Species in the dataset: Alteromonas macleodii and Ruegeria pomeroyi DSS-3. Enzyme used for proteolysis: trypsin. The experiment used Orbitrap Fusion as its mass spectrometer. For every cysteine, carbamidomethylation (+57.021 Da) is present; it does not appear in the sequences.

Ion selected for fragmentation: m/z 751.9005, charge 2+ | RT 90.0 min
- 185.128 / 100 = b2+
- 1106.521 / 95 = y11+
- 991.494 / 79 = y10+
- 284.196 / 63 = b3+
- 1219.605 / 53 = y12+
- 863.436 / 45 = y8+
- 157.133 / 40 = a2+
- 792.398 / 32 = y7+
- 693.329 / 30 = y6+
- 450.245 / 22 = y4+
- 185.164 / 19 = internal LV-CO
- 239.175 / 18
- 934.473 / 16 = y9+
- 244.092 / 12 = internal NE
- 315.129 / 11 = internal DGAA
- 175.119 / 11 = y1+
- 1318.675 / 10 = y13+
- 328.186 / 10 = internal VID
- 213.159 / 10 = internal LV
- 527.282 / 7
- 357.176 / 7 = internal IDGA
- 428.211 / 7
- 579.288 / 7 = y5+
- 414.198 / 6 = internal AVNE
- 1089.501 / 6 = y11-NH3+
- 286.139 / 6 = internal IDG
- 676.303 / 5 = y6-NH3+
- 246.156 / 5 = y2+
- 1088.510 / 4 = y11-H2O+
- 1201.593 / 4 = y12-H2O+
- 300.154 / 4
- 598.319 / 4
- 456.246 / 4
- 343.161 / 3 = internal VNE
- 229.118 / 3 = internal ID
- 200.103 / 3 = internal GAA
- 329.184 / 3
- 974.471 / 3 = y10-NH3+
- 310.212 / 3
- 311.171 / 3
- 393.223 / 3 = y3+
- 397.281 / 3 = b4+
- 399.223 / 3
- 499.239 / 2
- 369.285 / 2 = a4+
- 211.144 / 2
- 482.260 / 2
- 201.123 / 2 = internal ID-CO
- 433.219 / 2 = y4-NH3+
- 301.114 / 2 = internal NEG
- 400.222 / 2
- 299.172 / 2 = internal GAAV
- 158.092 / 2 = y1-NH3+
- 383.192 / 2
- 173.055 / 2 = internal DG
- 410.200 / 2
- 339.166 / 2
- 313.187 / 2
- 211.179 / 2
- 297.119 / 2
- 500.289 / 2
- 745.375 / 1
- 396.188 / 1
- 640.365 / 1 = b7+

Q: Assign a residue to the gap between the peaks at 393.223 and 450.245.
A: The gap equals 57.022 and corresponds to glycine (G), which has a residue mass of 57.021.

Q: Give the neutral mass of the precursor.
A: 1501.786 Da, which is the difference m/z − 1.00728 multiplied by 2.

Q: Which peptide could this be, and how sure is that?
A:
* ALVIDGAAVNEGFAR, high